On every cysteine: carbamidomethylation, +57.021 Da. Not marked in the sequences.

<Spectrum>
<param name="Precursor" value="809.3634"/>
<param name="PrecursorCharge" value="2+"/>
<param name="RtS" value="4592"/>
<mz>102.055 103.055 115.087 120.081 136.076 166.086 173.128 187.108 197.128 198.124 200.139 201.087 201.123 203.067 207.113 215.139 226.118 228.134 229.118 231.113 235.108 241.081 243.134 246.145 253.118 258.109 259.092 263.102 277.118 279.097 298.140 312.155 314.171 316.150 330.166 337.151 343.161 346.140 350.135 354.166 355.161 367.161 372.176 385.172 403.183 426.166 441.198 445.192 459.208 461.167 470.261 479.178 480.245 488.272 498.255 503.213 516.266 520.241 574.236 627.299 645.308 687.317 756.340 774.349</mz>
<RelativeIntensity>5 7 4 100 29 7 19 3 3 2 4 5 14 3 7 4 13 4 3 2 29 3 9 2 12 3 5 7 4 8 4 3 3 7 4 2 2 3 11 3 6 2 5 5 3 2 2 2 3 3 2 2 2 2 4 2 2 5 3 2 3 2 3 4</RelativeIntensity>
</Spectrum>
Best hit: SLDSLEEIEAYDFS [0.99]
Modified residues: none; Elemental formula: C71H104N14O29; Calculated monoisotopic mass: 1616.7094 Da; Error: +1.8 ppm; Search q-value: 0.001; Source protein: DUF4214 domain-containing protein (Synpcc7942_1128, Q31P61); Taxon: Synechococcus elongatus; Observed mass: 1616.712 Da; Termini: one end was not made by the enzyme; Order not shown by the fragments: S1-L2, I8-D12, F13-S14
Peak identities: 120.081 [Imm-F]; 235.108 [y2-H2O+]; 136.076 [Imm-Y]; 173.128 [a2+]; 201.123 [b2+]; 253.118 [y2+]; 350.135 [y3-H2O+]; 243.134 [int(LE)]; 279.097 [int(YD)]; 316.150 [b3+]; 263.102 [int(DF)]; 102.055 [Imm-E]; 372.176 [int(LEE)]; 385.172 [b4-H2O+]; 259.092 [int(EE)]; 201.087 [int(EA)]; 298.140 [b3-H2O+]; 330.166 [int(SLE)]; 215.139 [int(LE-CO)]; 774.349 [b7+]; 498.255 [b5-H2O+]; 354.166 [int(LEE-H2O)]; 312.155 [int(SLE-H2O)]; 459.208 [int(SLEE)]; 403.183 [b4+]; 229.118 [int(LD)]; 241.081 [int(EE-H2O)]; 756.340 [b7-H2O+]; 203.067 [int(DS)]; 314.171 [int(IEA)]; 645.308 [b6+]; 445.192 [int(DSLE)]; 627.299 [b6-H2O+]; 479.178 [int(EAYD)]; 516.266 [b5+]; 488.272 [a5+]; 426.166 [int(YDF)]

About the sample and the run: The sample under study is from Synechococcus elongatus PCC 7942 = FACHB-805. Conditions of this sample: strain: PCC 7942; material: isolated thylakoid membranes; genotype: wild type; medium: BG11; treatment: growth light (40 µmol photons m-2 s-1); time: 14 days. The protease used was trypsin. Note that the instrument was Q Exactive.